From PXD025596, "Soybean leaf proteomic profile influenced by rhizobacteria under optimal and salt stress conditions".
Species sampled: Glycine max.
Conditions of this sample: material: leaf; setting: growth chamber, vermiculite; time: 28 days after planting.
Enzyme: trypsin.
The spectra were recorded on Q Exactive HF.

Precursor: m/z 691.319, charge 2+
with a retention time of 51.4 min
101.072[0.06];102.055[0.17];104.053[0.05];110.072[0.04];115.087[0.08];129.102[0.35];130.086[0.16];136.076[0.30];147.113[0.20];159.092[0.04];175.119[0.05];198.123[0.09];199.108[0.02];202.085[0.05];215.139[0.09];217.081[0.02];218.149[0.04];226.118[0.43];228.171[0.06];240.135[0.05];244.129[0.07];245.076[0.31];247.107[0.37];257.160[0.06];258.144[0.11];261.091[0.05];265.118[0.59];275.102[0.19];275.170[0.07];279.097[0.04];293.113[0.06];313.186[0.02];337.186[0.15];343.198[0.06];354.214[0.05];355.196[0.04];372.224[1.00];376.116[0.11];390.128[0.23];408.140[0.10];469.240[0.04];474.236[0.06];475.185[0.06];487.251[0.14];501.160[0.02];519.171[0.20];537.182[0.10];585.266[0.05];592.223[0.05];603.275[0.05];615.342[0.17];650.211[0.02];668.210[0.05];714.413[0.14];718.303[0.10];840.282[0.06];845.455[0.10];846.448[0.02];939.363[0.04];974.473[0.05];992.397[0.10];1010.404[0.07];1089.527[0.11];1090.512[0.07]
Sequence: EYDEMVKDPQK
How sure: 0.99
Other candidates: -
Modifications: none
Calculated monoisotopic mass: 1380.6231 Da
Matched intensity: 80%
Cleavages seen: 9 of 10
Precursor neutral mass: 1380.623 Da
Residues whose order the peaks leave open: E1-Y2
Labelled peaks: 101.072 (imm(Q)), 102.055 (a1), 104.053 (imm(M)), 129.102 (y1-H2O), 130.086 (y1-NH3), 136.076 (imm(Y)), 147.113 (y1), 198.123 (PQ-CO internal), 217.081 (DE-CO internal), 226.118 (PQ internal), 228.171 (VK internal), 244.129 (KD internal), 245.076 (DE internal), 257.160 (y2-H2O), 258.144 (y2-NH3), 261.091 (EM internal), 265.118 (a2), 275.102 (b2-H2O), 275.170 (y2), 279.097 (YD internal), 293.113 (b2), 343.198 (VKD internal), 354.214 (y3-H2O), 355.196 (y3-NH3), 372.224 (y3), 376.116 (DEM internal), 390.128 (b3-H2O), 408.140 (b3), 469.240 (y4-H2O), 474.236 (MVKD internal), 475.185 (DEMV internal), 487.251 (y4), 519.171 (b4-H2O), 537.182 (b4), 615.342 (y5), 650.211 (b5-H2O), 714.413 (y6), 845.455 (y7), 992.397 (b8-H2O), 1010.404 (b8), 1089.527 (y9)